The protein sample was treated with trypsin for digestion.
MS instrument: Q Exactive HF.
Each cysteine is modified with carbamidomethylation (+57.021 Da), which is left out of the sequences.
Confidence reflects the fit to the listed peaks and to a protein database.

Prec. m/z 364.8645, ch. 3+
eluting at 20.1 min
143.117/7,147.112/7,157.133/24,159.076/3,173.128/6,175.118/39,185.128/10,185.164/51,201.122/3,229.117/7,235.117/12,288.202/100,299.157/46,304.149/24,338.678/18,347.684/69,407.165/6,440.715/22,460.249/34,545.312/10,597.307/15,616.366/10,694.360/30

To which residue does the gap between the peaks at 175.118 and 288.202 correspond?
Gap: 113.084 | Match: leucine or isoleucine (L/I) | Residue mass: 113.084

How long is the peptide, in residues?
Peptide length = 10 residues.

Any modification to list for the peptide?
No modifications to list.

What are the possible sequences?
VLDAPHGDLR
Confidence: 0.99

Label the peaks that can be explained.
- y1, 175.118
- y2, 288.202
- y4, 460.249
- y5, 597.307
- y5²⁺, 299.157
- y6, 694.360
- y6²⁺, 347.684
- y8²⁺, 440.715
- y6-H2O²⁺, 338.678
- a2, 185.164
- LD-CO internal, 201.122
- LD internal, 229.117
- PH internal, 235.117
- PHGD internal, 407.165

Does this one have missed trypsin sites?
Count: 0.